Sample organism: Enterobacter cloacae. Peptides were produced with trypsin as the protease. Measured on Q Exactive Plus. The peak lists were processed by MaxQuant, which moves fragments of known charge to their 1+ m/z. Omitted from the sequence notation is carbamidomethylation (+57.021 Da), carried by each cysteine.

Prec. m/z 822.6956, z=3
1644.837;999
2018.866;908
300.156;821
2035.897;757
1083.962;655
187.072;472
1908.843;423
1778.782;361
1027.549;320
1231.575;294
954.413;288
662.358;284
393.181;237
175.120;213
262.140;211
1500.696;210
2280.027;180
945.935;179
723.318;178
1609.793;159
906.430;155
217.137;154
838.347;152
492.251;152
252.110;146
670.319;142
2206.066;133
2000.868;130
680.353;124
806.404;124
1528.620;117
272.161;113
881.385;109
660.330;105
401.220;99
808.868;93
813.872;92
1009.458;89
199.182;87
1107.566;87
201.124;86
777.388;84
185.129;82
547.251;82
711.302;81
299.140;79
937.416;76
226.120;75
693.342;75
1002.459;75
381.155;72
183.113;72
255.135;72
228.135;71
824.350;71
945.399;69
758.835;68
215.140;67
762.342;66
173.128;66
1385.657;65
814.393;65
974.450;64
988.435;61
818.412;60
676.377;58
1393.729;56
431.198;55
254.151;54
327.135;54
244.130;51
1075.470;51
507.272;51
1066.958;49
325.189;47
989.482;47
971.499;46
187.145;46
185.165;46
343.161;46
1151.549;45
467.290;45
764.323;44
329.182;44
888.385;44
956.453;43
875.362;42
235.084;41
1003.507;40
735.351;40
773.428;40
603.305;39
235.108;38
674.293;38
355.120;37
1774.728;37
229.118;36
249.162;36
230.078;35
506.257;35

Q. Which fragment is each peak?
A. 262.140 is y2, 393.181 is y3, 492.251 is y4, 662.358 is y6, 777.388 is y7, 906.430 is y8, 1385.657 is y11, 693.342 is y11 2+, 1500.696 is y12, 1778.782 is y14, 954.413 is y15 2+, 2035.897 is y16, 1083.962 is y17 2+, 2280.027 is y18, 187.072 is b2, 300.156 is b3, 431.198 is b4, 244.130 is y2-H2O, 881.385 is y14-NH3 2+, 945.399 is y15-H2O 2+, 2018.866 is y16-NH3, 1009.458 is y16-H2O 2+, 1075.470 is y17-NH3 2+, 272.161 is a3, 185.129 is int AL, 401.220 is int GLVM

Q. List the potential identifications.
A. DALMQEYDDRWHEDGLVMDK (99%)